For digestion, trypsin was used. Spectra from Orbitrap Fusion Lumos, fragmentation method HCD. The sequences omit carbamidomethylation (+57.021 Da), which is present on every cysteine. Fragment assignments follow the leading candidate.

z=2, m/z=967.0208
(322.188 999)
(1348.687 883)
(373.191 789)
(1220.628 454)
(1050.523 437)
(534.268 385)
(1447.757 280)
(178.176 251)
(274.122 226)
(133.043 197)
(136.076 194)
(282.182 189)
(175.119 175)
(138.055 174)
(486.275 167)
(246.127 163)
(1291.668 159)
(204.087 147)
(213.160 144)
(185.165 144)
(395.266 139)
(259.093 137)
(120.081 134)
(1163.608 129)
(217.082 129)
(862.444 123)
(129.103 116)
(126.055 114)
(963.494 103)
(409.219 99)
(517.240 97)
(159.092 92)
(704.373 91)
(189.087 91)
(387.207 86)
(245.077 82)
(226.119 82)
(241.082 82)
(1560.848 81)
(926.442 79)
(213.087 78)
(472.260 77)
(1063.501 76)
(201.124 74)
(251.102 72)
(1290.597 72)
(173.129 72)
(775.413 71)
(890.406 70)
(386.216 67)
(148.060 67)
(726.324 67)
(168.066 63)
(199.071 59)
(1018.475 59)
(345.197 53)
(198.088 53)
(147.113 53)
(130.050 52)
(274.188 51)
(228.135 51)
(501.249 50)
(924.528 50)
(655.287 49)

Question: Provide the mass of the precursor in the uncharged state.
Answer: Applying (m/z − 1.00728) × 2 yields 1932.027 Da.

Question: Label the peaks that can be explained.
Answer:
175.119	y1
322.188	y2
534.268	y4
704.373	y6
775.413	y7
862.444	y8
963.494	y9
1050.523	y10
1163.608	y11
1220.628	y12
1291.668	y13
1348.687	y14
1447.757	y15
1560.848	y16
213.160	b2
373.191	b3
486.275	b4
517.240	y4-NH3
185.165	a2
345.197	a3
173.129	IS-CO internal
189.087	ST internal
201.124	IS internal
213.087	PD internal
228.135	VGA internal
246.127	IC-CO internal
274.122	IC internal
387.207	ICL internal
120.081	imm. F
133.043	imm. C(cam)

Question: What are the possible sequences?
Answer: VICLVGAGISTSAGIPDFR
Reliability: near certain, 99%

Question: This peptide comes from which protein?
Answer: NAD-dependent protein deacetylase sirtuin-2 (SIRT2, Q8IXJ6, Homo sapiens), residues 79 to 97; the same sequence is also encoded elsewhere (other genes: 2).

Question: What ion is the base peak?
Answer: m/z 322.188 is assigned as y2, that is, the last 2 residues (FR), charge 1+.

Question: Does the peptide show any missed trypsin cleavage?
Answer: No site was missed.

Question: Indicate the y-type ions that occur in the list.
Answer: y1, y2, y4, y6, y7, y8, y9, y10, y11, y12, y13, y14, y15 and y16.